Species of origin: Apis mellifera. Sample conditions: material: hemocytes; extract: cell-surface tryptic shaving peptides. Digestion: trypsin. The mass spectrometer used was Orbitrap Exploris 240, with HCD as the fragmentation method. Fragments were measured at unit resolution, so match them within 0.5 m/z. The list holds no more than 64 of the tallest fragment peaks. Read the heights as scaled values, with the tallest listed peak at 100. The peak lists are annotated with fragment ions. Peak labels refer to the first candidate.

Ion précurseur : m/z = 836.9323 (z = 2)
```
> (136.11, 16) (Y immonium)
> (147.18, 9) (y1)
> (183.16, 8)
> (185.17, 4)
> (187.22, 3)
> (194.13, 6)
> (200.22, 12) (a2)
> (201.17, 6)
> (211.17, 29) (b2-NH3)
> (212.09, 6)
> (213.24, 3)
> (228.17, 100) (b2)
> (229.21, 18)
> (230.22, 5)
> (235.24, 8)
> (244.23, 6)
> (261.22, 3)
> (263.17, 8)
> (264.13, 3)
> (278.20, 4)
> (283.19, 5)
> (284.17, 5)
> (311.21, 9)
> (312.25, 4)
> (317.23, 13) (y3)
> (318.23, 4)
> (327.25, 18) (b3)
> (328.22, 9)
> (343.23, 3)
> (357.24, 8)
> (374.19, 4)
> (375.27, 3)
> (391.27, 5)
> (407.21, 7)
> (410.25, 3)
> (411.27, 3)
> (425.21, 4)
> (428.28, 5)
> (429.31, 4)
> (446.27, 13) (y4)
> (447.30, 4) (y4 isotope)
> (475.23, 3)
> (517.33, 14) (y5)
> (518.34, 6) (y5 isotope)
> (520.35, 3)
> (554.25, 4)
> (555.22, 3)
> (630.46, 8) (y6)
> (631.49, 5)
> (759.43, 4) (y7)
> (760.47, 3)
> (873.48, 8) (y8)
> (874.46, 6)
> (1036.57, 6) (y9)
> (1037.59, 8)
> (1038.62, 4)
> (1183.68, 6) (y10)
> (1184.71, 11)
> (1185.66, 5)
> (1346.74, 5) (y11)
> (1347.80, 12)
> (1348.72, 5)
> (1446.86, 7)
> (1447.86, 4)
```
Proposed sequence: VQVYFYNELAEGLK (prob. 99%)
Mods: none; Formula: C79H117N17O23; Calculated mass: 1671.8508 Da; Precursor mass error: -0.5 ppm; Intensity explained: 51%; Backbone bonds with an ion: 11 of 13; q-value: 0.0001; Source protein: Neprilysin-1 (100577845, A0A7M7GU97); Residues: 573-586